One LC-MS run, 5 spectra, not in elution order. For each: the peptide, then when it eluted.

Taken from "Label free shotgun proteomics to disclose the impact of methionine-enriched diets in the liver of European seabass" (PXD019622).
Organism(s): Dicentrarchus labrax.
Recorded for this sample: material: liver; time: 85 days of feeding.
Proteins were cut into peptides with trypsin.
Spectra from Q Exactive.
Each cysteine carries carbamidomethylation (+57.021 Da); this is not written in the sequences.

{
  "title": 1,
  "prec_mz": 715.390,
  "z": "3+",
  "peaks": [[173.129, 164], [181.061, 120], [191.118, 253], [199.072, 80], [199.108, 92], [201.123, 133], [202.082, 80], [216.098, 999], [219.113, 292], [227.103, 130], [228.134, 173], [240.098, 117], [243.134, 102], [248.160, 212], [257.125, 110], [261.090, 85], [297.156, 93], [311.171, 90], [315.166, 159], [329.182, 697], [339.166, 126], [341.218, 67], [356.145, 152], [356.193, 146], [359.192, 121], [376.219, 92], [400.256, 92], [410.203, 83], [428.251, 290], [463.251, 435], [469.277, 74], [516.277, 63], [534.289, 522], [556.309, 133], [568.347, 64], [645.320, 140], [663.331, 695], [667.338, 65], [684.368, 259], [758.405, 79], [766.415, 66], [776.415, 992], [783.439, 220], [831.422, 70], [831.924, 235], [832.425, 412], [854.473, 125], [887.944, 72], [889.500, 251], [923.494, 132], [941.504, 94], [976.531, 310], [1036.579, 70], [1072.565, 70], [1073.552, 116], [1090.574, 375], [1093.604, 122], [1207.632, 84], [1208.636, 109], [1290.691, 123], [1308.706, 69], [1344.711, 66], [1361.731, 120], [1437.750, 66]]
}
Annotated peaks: 248.160 (y2 +TK), 376.219 (y3 +Q), 463.251 (y4 +S), 534.289 (y5 +A), 663.331 (y6 +E), 776.415 (y7 +L), 889.500 (y8 +L), 976.531 (y9 +S), 1090.574 (y10 +N), 1290.691 (y12 +SI), 1361.731 (y13 +A), 216.098 (b2 +SQ), 329.182 (b3 +L), 428.251 (b4 +V), 556.309 (b5 +Q), 684.368 (b6 +Q), 783.439 (b7 +V), 854.473 (b8 +A), 941.504 (b9 +S), 359.192 (y3-NH3), 516.277 (y5-H2O), 645.320 (y6-H2O), 758.405 (y7-H2O), 1072.565 (y10-H2O), 1073.552 (y10-NH3), 1344.711 (y13-NH3), 199.072 (b2-NH3), 311.171 (b3-H2O), 667.338 (b6-NH3), 766.415 (b7-NH3), 923.494 (b9-H2O), 1036.579 (b10-H2O), 400.256 (a4), 173.129 (int(SI-CO)), 201.123 (int(SI)), 202.082 (int(NS)), 228.134 (int(VQ)), 243.134 (int(LE)), 257.125 (int(QQ)), 297.156 (int(SIN-H2O)), 315.166 (int(SIN)), 341.218 (int(QLV)), 356.193 (int(VQQ)), 469.277 (int(QLVQ))
Candidate peptides:
#1 SQLVQQVASINSLLEASQTK | near certain, 99%
Retention time: 125.4 min

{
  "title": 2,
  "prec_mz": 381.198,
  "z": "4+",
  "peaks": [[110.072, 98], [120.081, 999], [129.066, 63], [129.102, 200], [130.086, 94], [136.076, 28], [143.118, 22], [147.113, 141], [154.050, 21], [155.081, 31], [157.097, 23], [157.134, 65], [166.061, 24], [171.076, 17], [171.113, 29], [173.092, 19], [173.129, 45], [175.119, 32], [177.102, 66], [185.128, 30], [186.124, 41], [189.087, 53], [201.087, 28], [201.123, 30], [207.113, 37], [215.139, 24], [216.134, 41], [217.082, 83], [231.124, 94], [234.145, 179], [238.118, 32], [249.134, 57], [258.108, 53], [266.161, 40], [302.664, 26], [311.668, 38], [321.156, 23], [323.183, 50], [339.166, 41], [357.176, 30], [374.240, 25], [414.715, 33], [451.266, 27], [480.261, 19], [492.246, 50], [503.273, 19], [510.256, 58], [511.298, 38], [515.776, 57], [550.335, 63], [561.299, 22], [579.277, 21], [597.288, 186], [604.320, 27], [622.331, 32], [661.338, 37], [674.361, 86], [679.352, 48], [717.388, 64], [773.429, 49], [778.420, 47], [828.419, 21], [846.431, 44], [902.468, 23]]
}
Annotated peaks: 147.113 (y1 +K), 234.145 (y2 +S), 510.256 (y4 +EF), 597.288 (y5 +S), 266.161 (b2 +KH), 622.331 (b6), 311.668 (b6^2), 778.420 (b8 +VG), 129.102 (y1-H2O), 130.086 (y1-NH3), 216.134 (y2-H2O), 492.246 (y4-H2O), 579.277 (y5-H2O), 249.134 (b2-NH3), 503.273 (b5-H2O), 604.320 (b6-H2O), 302.664 (b6-H2O^2), 155.081 (int(PG)), 157.097 (int(VG)), 173.129 (int(TV-CO)), 189.087 (int(SE-CO)), 201.123 (int(TV)), 217.082 (int(SE)), 357.176 (int(PGTT)), 110.072 (H immonium), 120.081 (F immonium)
Candidate peptides:
#1 KHPGTTVGFSEFSK | near certain, 99%
Apparently also in the isolation window: IGAEVYHNLK (3+, m/z 381.88): 171.113 (b2), 374.240 (y3), 511.298 (y4), 674.361 (y5), 773.429 (y6), 902.468 (y7)
Retention time: 31.7 min

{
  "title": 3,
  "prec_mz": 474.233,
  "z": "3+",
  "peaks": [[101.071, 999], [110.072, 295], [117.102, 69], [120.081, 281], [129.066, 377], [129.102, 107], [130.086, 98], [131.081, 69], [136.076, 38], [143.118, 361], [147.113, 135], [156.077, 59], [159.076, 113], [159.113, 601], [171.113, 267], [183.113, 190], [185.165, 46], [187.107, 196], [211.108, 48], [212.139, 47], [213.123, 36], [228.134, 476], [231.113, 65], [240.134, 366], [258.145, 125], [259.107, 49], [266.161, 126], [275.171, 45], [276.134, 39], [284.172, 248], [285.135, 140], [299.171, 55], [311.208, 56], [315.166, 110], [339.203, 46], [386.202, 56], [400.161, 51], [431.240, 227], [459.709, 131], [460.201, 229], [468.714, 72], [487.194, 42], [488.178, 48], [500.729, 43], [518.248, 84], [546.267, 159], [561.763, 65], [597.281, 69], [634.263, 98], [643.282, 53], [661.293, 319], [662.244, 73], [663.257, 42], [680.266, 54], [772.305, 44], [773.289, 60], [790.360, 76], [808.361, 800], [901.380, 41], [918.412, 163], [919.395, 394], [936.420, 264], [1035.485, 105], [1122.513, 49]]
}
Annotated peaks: 147.113 (y1 +K), 284.172 (y2 +H), 431.240 (y3 +F), 546.267 (y4 +D), 661.293 (y5 +D), 808.361 (y6 +F), 936.420 (y7 +Q), 468.714 (y7^2), 1035.485 (y8 +V), 518.248 (y8^2), 1122.513 (y9 +S), 561.763 (y9^2), 597.281 (y10^2 +A), 129.066 (b2 +GA), 228.134 (b3 +V), 299.171 (b4 +A), 386.202 (b5 +S), 129.102 (y1-H2O), 130.086 (y1-NH3), 266.161 (y2-H2O), 643.282 (y5-H2O), 918.412 (y7-H2O), 919.395 (y7-NH3), 459.709 (y7-H2O^2), 460.201 (y7-NH3^2), 101.071 (a2), 131.081 (int(AS-CO)), 143.118 (int(AV-CO)), 159.076 (int(AS)), 159.113 (int(SV-CO)), 171.113 (int(AV)), 187.107 (int(SV)), 240.134 (int(VAS-H2O)), 258.145 (int(VAS)), 276.134 (int(QF)), 285.135 (int(FH)), 315.166 (int(SVQ)), 400.161 (int(DFH)), 110.072 (H immonium), 120.081 (F immonium)
Candidate peptides:
#1 GAVASVQFDDFHK | near certain, 99%
Retention time: 57.5 min

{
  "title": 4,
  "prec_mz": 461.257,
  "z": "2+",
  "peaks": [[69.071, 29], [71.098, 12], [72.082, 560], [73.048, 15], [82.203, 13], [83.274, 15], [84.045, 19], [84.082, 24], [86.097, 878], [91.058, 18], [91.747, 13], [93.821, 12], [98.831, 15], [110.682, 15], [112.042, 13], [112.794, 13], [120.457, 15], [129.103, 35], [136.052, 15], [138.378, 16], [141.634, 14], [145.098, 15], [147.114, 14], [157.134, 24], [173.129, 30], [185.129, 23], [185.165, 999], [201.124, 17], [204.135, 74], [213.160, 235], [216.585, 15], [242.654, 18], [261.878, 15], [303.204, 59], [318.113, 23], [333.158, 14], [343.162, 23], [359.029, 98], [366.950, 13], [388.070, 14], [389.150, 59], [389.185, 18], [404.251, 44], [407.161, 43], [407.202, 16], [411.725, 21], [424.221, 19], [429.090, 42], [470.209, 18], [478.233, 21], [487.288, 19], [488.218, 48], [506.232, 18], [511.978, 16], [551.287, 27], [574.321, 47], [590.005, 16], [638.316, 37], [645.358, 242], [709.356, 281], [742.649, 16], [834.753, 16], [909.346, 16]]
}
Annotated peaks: 147.114 (y1 +K), 204.135 (y2 +G), 303.204 (y3 +V), 404.251 (y4 +T), 551.287 (y5 +M[+15.9949]), 638.316 (y6 +S), 709.356 (y7 +A), 411.725 (y8^2 +I), 213.160 (b2 +VI), 129.103 (y1-H2O), 487.288 (y5-CH4SO), 574.321 (y6-CH4SO), 645.358 (y7-CH4SO), 185.165 (a2), 157.134 (int(IA-CO)), 173.129 (int(TV-CO)), 185.129 (int(IA)), 201.124 (int(TV)), 407.161 (int(ASM[+15.9949]T)), 72.082 (V immonium), 84.082 (K-NH3 immonium), 86.097 (L/I immonium)
Candidate peptides:
#1 VIASM[+15.9949]TVGK | near certain, 99%
Retention time: 22.0 min

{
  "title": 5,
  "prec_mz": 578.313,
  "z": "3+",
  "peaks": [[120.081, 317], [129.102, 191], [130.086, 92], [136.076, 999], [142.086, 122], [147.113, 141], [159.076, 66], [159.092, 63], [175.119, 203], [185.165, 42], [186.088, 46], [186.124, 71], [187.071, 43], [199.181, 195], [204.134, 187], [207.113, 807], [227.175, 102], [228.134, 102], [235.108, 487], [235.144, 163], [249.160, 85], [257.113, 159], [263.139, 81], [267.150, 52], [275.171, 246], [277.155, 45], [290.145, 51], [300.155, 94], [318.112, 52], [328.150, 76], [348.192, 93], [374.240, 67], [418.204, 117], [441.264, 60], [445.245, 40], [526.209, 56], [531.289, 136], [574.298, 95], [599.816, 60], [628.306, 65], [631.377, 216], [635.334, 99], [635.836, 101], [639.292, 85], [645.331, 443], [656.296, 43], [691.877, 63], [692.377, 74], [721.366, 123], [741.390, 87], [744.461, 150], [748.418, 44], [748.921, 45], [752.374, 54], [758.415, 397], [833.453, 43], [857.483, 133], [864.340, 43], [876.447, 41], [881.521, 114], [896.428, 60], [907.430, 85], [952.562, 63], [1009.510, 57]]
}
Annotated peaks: 175.119 (y1 +R), 290.145 (y2 +D), 418.204 (y3 +Q), 531.289 (y4 +L), 645.331 (y5 +N), 758.415 (y6 +L), 857.483 (y7 +V), 263.139 (b2 +VY), 876.447 (b8), 628.306 (y5-NH3), 741.390 (y6-NH3), 952.562 (y8-H2O), 235.144 (a2), 136.076 (Y immonium)
Candidate peptides:
#1 VYLNADSLVLNLQDR | near certain, 99%
Retention time: 120.2 min